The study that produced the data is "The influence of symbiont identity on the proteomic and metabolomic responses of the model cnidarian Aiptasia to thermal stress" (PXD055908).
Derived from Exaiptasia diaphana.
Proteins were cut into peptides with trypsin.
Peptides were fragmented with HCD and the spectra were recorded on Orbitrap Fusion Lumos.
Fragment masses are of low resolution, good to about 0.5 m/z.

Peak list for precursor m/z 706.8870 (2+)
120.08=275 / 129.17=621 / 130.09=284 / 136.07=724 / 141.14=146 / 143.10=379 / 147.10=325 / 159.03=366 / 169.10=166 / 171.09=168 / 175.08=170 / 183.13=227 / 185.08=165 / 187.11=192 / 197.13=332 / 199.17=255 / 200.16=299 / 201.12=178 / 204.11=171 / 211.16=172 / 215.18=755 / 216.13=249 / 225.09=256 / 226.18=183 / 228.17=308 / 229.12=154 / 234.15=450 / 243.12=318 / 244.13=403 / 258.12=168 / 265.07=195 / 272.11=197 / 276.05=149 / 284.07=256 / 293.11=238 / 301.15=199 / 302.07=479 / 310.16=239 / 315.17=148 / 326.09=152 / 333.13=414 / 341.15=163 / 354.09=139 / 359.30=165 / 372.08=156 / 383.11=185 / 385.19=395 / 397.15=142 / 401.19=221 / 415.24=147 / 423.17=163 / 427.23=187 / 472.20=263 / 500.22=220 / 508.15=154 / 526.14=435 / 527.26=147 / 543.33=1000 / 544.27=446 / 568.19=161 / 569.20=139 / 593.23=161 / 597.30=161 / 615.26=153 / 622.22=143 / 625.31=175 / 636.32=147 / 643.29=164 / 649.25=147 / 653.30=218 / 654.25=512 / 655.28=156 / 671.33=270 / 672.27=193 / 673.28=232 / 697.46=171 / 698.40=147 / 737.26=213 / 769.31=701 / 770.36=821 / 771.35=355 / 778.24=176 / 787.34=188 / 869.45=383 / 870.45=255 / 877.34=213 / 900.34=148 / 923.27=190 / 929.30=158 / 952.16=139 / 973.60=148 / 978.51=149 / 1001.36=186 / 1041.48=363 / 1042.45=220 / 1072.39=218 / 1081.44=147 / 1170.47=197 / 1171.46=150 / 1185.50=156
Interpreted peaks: 129.17 -> y1-H2O; 147.10 -> y1; 215.18 -> a2; 225.09 -> b2-H2O; 234.15 -> y2; 243.12 -> b2; 315.17 -> y3-H2O; 333.13 -> y3; 354.09 -> b3-H2O; 372.08 -> b3; 526.14 -> b4-H2O; 527.26 -> b4-H2O M+1; 543.33 -> y5; 615.26 -> a5; 625.31 -> b5-H2O; 643.29 -> b5; 671.33 -> y6; 770.36 -> y7; 771.35 -> y7 M+1; 869.45 -> y8; 1041.48 -> y9; 1042.45 -> y9 M+1; 1170.47 -> y10; 1171.46 -> y10 M+1
Leading candidate: ELED(cam)VVQPIVSK
Reliability: 90%
Modified residues: carbamidomethylation on D4 | Molecular formula: C62H105N15O22 | Theoretical neutral mass: 1411.7559 Da | Mass error: +2.5 ppm | Matched intensity: 33% | Bonds covered: 9 of 11 | Protein match: Uncharacterized protein (A0A913YB00) | Species: Exaiptasia diaphana | Measured neutral mass: 1411.759 Da | Residues whose order the peaks leave open: E1-L2, P8-I9